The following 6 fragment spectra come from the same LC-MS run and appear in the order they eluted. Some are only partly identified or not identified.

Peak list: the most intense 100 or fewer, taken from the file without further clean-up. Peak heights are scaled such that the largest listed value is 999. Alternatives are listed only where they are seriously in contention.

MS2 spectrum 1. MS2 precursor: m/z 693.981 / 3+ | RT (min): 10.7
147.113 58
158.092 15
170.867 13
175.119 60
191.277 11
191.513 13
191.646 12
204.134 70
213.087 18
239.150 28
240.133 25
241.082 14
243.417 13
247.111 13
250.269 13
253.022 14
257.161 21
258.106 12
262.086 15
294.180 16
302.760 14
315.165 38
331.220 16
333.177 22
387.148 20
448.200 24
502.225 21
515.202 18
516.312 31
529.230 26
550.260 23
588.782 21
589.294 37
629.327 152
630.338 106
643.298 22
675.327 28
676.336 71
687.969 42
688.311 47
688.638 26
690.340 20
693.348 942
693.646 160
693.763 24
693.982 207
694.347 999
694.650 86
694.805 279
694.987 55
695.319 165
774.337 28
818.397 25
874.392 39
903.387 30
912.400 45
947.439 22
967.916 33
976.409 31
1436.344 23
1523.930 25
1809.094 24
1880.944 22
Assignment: KQEEQMETEQ[Deamidated]QNKDEGK
Probability: 75%
Lower-ranked matches: KQEEQMETEQQNKDEGK with an M+1 precursor, 15%
Neutral mass: 2078.921 Da
Assigned peaks (first sequence):
| m/z | ion |
|---|---|
| 147.11 | y1 |
| 204.13 | y2 |
| 239.15 | b2-18 |
| 240.13 | b2-17 |
| 257.16 | b2 |
| 258.11 | internal QE |
| 315.17 | y3-18 |
| 333.18 | y3 |
| 387.15 | internal QEE |
| 448.20 | y4 |
| 643.30 | b5 |
| 687.97 | prec-18^3+ |
| 690.34 | y6 |
| 774.34 | b6 |
| 818.40 | y7 |
| 903.39 | b7 |
| 947.44 | y8 |
| 967.92 | y16-17^2+ |
| 976.41 | y16^2+ |

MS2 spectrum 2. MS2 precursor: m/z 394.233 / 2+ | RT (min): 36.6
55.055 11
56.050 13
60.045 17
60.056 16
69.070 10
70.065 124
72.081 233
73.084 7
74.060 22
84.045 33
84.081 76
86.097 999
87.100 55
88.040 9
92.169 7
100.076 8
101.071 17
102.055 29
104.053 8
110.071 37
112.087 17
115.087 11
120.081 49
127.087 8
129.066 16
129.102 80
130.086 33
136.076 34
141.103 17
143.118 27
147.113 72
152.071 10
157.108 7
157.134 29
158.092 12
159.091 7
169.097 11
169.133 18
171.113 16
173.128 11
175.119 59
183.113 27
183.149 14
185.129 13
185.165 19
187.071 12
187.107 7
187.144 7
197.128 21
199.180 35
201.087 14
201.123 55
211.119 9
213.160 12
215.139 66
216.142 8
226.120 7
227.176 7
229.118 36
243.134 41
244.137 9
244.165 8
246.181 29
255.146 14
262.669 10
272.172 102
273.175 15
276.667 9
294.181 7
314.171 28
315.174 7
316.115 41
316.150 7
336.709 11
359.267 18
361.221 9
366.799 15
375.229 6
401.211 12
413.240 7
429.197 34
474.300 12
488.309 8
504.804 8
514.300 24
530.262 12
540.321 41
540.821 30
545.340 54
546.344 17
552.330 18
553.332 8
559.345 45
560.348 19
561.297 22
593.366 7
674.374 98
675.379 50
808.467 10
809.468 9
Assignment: LDAELVK
Probability: 30%
Lower-ranked matches: none of these, 70%
Neutral mass: 786.451 Da
Assigned peaks:
| m/z | ion |
|---|---|
| 72.08 | imm. V |
| 73.08 | imm. V M+1 |
| 84.05 | imm. E-18 |
| 84.08 | imm. K-17 |
| 86.10 | imm. L/I |
| 87.10 | imm. L/I M+1 |
| 88.04 | imm. D |
| 102.06 | imm. E |
| 129.10 | y1-18 |
| 130.09 | y1-17 |
| 147.11 | y1 |
| 185.17 | internal LV-28 |
| 187.07 | internal DA |
| 201.09 | internal AE |
| 201.12 | a2 |
| 213.16 | internal LV |
| 215.14 | internal EL-28 |
| 216.14 | internal EL-28 M+1 |
| 229.12 | b2 |
| 243.13 | internal EL |
| 244.14 | internal EL M+1 |
| 246.18 | y2 |
| 314.17 | internal AEL |
| 315.17 | internal AEL M+1 |
| 316.12 | internal DAE |
| 359.27 | y3 |
| 413.24 | internal AELV |
| 429.20 | b4 |
| 488.31 | y4 |
| 559.35 | y5 |
| 560.35 | y5 M+1 |
| 674.37 | y6 |
| 675.38 | y6 M+1 |

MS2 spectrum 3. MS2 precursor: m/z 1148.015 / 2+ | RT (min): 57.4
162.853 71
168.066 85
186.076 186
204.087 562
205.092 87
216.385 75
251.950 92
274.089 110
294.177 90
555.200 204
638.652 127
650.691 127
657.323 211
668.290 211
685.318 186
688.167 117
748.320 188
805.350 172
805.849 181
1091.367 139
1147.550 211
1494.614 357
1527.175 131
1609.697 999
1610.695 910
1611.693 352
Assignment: unidentified
Neutral mass: 2294.015 Da

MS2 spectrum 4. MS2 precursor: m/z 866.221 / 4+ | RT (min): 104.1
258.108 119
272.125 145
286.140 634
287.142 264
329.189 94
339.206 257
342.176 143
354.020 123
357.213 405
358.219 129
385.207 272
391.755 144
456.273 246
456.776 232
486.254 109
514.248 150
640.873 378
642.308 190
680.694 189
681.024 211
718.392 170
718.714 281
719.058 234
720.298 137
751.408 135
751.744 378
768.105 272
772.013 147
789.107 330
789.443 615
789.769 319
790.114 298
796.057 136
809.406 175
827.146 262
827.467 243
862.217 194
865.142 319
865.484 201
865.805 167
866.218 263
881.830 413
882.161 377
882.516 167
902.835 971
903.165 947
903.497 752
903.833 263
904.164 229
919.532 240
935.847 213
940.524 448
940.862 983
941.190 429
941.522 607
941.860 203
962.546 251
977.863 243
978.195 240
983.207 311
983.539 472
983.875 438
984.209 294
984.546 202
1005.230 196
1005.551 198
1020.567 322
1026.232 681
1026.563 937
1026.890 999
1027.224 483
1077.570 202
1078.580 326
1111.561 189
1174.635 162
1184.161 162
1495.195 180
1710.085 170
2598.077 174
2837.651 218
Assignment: IDGVEQLNNILVIGM[Oxidation]TN[Deamidated]RPDLIDEALLRPGR
Probability: 65%
Lower-ranked matches: IDGVEQLNNILVIGM[Oxidation]TNRPDLIDEALLRPGR with an M+1 precursor, 5%; none of these, 30%
Neutral mass: 3460.855 Da
Assigned peaks (first sequence):
| m/z | ion |
|---|---|
| 272.13 | internal DGV |
| 286.14 | b3 |
| 287.14 | b3 M+1 |
| 329.19 | y3 |
| 342.18 | internal LNN |
| 357.21 | a4 |
| 358.22 | a4 M+1 |
| 385.21 | b4 |
| 391.76 | y7^2+ |
| 456.27 | y8^2+ |
| 456.78 | y8^2+ M+1 |
| 486.25 | a5 |
| 514.25 | b5 |
| 642.31 | b6 |
| 718.71 | y19^3+ |
| 751.74 | y20^3+ |
| 789.44 | y21^3+ |
| 866.22 | prec^4+ |
| 940.86 | y25^3+ |
| 941.19 | y25^3+ M+1 |
| 941.52 | y25^3+ M+2 |
| 941.86 | y25^3+ M+3 |
| 1077.57 | y19^2+ |
| 1078.58 | y29^3+ |
| 1174.64 | y21-18^2+ |

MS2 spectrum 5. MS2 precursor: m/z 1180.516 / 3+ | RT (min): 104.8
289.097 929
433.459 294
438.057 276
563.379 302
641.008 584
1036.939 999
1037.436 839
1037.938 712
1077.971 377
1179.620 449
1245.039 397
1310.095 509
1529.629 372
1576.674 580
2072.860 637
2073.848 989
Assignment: GC[Carbamidomethyl]AVDMDTALATFIPHDN[Deamidated]GPAAIEEC[Carbamidomethyl]C[Carbamidomethyl]NWFR
Probability: 20%
Lower-ranked matches: GC[Carbamidomethyl]AVDMDTALATFIPHDNGPAAIEEC[Carbamidomethyl]C[Carbamidomethyl]NWFR with an M+1 precursor, 10%; GC[Carbamidomethyl]AVDMDTALATFIPHDNGPAAIEEC[Carbamidomethyl]C[Carbamidomethyl]N[Deamidated]WFR, 5%; none of these, 65%
Neutral mass: 3538.526 Da
Assigned peaks (first sequence):
| m/z | ion |
|---|---|
| 289.10 | b3 |
| 1245.04 | y21-17^2+ |
| 1310.10 | y22^2+ |
| 1576.67 | y27^2+ |
| 2073.85 | y17 |

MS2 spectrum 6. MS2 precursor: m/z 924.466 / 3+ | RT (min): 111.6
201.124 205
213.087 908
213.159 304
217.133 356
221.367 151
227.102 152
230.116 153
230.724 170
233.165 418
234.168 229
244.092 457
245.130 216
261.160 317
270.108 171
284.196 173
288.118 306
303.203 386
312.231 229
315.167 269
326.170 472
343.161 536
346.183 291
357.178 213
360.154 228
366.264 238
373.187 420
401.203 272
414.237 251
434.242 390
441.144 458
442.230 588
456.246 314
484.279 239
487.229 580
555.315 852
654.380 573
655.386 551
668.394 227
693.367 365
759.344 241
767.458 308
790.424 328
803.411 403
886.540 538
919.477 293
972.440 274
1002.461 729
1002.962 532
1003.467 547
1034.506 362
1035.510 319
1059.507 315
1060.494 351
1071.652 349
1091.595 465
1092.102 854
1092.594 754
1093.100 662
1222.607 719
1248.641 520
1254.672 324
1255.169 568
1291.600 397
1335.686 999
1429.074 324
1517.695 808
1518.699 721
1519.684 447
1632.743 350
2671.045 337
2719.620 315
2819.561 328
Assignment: AGDVVLVIPFQNPEEQDEGWLMGVK with an M+1 precursor
Probability: 45%
Lower-ranked matches: AGDVVLVIPFQN[Deamidated]PEEQDEGWLMGVK, 35%; AGDVVLVIPFQ[Deamidated]NPEEQDEGWLMGVK, 10%
Neutral mass: 2770.376 Da (M+1 peak)
Assigned peaks (first sequence):
| m/z | ion |
|---|---|
| 244.09 | b3 |
| 303.20 | y3 |
| 315.17 | a4 |
| 343.16 | b4 |
| 373.19 | internal PFQ |
| 414.24 | a5 |
| 434.24 | y4 |
| 442.23 | b5 |
| 487.23 | internal PFQN |
| 555.32 | b6 |
| 654.38 | b7 |
| 655.39 | b7 M+1 |
| 759.34 | y13^2+ |
| 767.46 | b8 |
| 790.42 | y7 |
| 919.48 | y8 |
| 1002.46 | y17^2+ |
| 1002.96 | y17^2+ M+1 |
| 1003.47 | y17^2+ M+2 |
| 1034.51 | y9 |
| 1035.51 | y9 M+1 |
| 1291.60 | y11 |
| 1517.70 | y13 |
| 1518.70 | y13 M+1 |

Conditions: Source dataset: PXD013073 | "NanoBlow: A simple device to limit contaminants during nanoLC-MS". Derived from Mus musculus. The sample: material: brain tryptic digest; dose: 100 ng peptide injected. Enzyme: trypsin. MS instrument: Q Exactive | fragmentation: HCD.